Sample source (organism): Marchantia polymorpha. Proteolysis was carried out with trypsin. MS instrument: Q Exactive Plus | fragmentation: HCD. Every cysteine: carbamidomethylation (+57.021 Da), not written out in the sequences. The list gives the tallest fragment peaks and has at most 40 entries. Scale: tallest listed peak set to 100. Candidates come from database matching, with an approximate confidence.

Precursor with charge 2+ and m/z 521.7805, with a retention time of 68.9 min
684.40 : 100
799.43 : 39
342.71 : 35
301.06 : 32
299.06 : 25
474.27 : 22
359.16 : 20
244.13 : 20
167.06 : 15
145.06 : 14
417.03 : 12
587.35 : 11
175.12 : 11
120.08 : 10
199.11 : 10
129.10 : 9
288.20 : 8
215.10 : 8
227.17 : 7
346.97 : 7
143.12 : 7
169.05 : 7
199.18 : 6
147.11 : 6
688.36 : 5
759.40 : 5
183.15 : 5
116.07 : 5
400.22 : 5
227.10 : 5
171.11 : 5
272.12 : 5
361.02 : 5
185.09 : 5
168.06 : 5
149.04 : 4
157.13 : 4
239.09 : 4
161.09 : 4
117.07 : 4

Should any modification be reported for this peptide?
No.

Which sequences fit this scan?
SGVDPLGELR - very strong, 99%

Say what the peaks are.
117.07 -> a2, 143.12 -> internal LG-CO, 145.06 -> b2, 171.11 -> internal LG, 175.12 -> y1, 215.10 -> internal VD, 244.13 -> b3, 272.12 -> internal GVD, 288.20 -> y2, 342.71 -> y6²⁺, 359.16 -> b4, 400.22 -> y7²⁺, 474.27 -> y4, 587.35 -> y5, 684.40 -> y6, 799.43 -> y7

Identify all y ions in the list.
y1, y2, y4, y5, y6 and y7.

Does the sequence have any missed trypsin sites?
None were missed.

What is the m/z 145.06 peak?
m/z 145.06: b2, the first 2 residues (SG), charge 1+.

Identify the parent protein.
Uncharacterized protein (AXG93_815s1370, A0A176W080), residues 342 to 351.